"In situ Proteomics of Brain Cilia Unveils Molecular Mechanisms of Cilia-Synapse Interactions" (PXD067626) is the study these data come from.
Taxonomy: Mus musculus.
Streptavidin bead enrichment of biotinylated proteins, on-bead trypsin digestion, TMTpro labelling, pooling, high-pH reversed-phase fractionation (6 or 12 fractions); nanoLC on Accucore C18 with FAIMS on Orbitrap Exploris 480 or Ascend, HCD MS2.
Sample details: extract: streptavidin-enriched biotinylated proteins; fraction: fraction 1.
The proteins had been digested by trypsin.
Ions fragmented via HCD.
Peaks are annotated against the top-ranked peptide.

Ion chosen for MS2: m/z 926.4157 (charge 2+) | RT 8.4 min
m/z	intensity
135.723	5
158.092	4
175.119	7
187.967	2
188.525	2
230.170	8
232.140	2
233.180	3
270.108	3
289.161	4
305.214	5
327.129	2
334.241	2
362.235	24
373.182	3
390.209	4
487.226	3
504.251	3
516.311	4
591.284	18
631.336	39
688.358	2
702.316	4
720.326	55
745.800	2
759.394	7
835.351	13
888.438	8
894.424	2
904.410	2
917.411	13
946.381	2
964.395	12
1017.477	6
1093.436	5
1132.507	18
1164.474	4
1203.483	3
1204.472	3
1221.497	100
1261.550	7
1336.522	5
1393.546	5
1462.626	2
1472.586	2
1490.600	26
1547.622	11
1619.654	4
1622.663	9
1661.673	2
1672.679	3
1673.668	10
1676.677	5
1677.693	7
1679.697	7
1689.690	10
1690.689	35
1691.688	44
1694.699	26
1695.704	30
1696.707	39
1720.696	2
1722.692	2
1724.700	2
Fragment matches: 158.092 is y1-NH3, 175.119 is y1, 232.140 is y2, 270.108 is internal PGD, 289.161 is y3, 305.214 is whole tag, 327.129 is internal PGDG, 334.241 is a1, 362.235 is b1, 373.182 is y4-NH3, 390.209 is y4, 487.226 is y5-NH3, 504.251 is y5, 516.311 is b3, 591.284 is y6, 631.336 is b4, 688.358 is b5, 702.316 is y7-H2O, 720.326 is y7, 745.800 is y15++, 759.394 is b6, 835.351 is y8, 888.438 is b7, 917.411 is p-H2O++, 946.381 is y9-H2O, 964.395 is y9, 1017.477 is b8, 1093.436 is y10, 1132.507 is b9, 1164.474 is y11, 1203.483 is y12-H2O, 1204.472 is y12-NH3, 1221.497 is y12, 1261.550 is b10, 1336.522 is y13, 1393.546 is y14, 1462.626 is b12, 1472.586 is y15-H2O, 1490.600 is y15
Likeliest peptide: (+304.21)-GPGDGAEEDESNTGGR
Confidence in the match: near certain
Chemical formula: C66[13C]7H115N21[15N]2O33
Theoretical neutral mass: 1850.8203 Da
Error: -1.9 ppm
Explained intensity: 61%
Cleavages seen: 15 of 15
Protein: Cell cycle exit and neuronal differentiation protein 1 (Cend1, Q9JKC6)
Residues: 99-114
Taxon: Mus musculus
Order not shown by the fragments: none